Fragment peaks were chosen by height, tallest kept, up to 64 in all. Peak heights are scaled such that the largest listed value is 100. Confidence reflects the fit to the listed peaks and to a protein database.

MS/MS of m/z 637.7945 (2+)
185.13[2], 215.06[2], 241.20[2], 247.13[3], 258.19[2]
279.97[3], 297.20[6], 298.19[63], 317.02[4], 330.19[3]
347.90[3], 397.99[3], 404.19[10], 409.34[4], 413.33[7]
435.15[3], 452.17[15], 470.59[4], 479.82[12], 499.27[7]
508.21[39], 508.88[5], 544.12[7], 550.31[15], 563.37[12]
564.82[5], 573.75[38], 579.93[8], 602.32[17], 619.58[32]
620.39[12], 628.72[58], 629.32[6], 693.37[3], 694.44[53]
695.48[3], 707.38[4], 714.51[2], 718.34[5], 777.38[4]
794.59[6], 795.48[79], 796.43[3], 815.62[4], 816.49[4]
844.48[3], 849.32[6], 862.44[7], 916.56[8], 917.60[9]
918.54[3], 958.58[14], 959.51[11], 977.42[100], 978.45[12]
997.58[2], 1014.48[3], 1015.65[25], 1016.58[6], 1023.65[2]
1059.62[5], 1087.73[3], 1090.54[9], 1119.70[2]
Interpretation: AGMGYTGSHDLR[Label:13C(6)15N(4)]
Conf.: very strong
Calculated mass: 1273.5749 Da
Precursor error: -0.3 ppm
Bond coverage: 10 of 11
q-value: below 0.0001
From protein: Inosine-5'-monophosphate dehydrogenase (guaB, P65169)
Protein positions: 442-453
Taxon: Staphylococcus aureus
Neutral mass: 1273.574 Da
Residues whose order the peaks leave open: G7-S8
Ion assignments: y1 185.13 | y2 298.19 | y6^2+ 347.90 | y3 413.33 | a5 452.17 | y8^2+ 479.82 | y9^2+ 508.21 | y4 550.31 | b6-H2O 563.37 | y10^2+ 573.75 | y11^2+ 602.32 | precursor-H2O^2+ 628.72 | y6 694.44 | y6 isotope 695.48 | b8-H2O 707.38 | y7-H2O 777.38 | y7 795.48 | y7 isotope 796.43 | b9-H2O 844.48 | b9 862.44 | y8 958.58 | y8 isotope 959.51 | b10 977.42 | b10 isotope 978.45 | y9-H2O 997.58 | y9 1015.65 | y9 isotope 1016.58 | b11 1090.54

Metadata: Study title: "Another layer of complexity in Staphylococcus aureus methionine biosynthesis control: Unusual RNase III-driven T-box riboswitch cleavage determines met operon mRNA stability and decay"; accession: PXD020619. Source organism: Staphylococcus aureus subsp. aureus str. Newman. The proteins underwent trypsin digestion. Expect fragment mass errors of up to 0.5 m/z.